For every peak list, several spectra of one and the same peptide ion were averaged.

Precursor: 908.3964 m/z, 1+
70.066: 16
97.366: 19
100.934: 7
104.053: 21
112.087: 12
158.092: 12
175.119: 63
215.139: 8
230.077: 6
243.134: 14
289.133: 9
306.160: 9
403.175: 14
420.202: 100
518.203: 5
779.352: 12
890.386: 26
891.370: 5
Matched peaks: M immonium = 104.053, R-NH3 immonium = 112.087, y1 = 175.119, a2 = 215.139, internal DN = 230.077, b2 = 243.134, y2 = 306.160, y3 = 420.202, y4-NH3 = 518.203, y6 = 779.352, precursor-H2O = 890.386, precursor-NH3 = 891.370
Match: ELMDNMR
Assignment confidence: near certain
Modified residues: none
Calculated mass: 907.3892 Da
Share of listed intensity explained: 78%
Cleavages seen: 5 of 6
Organism: Escherichia coli
Order taken from the database: M3-D4

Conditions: Sample: Escherichia coli. How were the ions fragmented? By HCD.